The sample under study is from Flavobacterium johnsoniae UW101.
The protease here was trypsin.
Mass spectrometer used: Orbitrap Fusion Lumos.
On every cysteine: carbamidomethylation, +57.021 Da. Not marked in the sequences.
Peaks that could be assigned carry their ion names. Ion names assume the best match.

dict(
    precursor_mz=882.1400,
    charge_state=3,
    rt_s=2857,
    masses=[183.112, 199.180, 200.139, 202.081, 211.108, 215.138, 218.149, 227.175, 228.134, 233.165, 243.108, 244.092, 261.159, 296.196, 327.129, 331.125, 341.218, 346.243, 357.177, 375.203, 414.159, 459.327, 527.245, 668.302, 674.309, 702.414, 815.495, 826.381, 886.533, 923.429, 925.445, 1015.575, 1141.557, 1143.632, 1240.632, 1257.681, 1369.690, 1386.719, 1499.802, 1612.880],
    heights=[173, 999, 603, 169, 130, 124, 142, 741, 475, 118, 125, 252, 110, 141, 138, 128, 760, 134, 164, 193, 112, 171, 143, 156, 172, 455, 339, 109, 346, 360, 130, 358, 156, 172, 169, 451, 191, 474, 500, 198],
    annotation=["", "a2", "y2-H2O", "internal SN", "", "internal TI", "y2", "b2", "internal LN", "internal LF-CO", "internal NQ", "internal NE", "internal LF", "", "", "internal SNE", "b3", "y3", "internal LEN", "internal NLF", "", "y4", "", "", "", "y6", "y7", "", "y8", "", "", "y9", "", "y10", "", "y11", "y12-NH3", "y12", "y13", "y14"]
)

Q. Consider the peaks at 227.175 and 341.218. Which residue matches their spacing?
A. A difference of 114.043 is observed; it matches asparagine (N), residue mass 114.043.

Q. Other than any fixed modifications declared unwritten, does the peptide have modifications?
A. No, nothing to report.

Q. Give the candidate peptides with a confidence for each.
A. LLNLFSNETILENQEAINELKAK, 99%

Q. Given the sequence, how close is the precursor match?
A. Computed m/z 882.1446, giving -5.2 ppm error.

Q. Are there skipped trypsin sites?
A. 1, namely after K21.